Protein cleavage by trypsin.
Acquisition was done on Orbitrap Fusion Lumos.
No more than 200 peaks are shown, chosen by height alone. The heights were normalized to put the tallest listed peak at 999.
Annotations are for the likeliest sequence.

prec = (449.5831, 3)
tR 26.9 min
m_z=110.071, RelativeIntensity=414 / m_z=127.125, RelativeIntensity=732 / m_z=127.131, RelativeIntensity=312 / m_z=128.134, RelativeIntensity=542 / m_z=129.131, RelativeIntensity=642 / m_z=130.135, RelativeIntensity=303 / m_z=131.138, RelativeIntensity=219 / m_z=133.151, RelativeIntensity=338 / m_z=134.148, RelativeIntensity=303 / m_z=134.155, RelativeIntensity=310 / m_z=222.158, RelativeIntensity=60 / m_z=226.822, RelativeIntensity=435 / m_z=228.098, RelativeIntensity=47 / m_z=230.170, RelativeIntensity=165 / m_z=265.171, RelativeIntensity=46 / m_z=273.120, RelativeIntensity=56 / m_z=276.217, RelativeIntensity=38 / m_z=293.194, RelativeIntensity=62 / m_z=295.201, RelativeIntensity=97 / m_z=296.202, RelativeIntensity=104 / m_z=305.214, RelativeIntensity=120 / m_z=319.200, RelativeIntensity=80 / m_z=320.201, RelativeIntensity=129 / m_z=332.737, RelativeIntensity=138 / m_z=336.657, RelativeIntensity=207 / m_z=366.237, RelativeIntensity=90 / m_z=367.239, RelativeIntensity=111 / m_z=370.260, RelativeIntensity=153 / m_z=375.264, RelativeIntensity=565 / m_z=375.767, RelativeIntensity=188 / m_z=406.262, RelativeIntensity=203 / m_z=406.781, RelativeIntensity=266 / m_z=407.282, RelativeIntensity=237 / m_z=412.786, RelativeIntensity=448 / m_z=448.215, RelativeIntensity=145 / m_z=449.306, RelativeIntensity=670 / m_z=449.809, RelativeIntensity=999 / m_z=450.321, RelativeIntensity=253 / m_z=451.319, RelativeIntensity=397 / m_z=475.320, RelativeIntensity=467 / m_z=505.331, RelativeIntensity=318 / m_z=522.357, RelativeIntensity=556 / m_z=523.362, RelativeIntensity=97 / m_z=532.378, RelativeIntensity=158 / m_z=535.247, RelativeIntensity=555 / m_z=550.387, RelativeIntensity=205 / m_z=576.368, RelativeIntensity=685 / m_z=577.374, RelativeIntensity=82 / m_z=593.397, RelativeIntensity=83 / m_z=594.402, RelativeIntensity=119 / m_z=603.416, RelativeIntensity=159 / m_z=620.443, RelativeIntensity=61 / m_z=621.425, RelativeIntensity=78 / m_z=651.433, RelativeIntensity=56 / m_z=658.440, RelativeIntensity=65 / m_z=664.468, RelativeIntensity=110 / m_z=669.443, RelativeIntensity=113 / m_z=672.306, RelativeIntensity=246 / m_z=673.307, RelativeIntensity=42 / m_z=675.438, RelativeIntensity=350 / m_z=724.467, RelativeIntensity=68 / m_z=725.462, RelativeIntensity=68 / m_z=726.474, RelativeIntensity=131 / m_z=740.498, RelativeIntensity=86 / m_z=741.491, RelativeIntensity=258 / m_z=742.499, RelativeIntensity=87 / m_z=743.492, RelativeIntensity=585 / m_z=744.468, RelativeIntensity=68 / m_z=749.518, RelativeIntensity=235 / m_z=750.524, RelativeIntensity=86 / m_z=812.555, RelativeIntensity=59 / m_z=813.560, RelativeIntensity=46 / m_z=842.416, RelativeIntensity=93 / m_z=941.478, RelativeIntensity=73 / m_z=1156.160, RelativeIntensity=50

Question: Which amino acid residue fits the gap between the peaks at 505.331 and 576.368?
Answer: The residue mass of alanine (A) is 71.037, which matches the gap of 71.037.

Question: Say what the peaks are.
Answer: y5 at 535.247; y6 +H at 672.306; y6^2+ at 336.657; y8 +AV at 842.416; y9 +V at 941.478; b1 +(tmtpro)-T at 406.262; b2 +V at 505.331; b3 +A at 576.368; b4 +V at 675.438; y2-NH3 at 273.120; Imm-H at 110.071; intact tag at 305.214; tag reporter at 127.125; tag reporter at 127.131; tag reporter at 128.134; tag reporter at 129.131; tag reporter at 130.135; tag reporter at 131.138; tag reporter at 133.151; tag reporter at 134.148; tag reporter at 134.155; b3 M+1 at 577.374; y6 M+1 at 673.307

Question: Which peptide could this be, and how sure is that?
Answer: (tmtpro)-TVAVHSSADR - near certain, 99%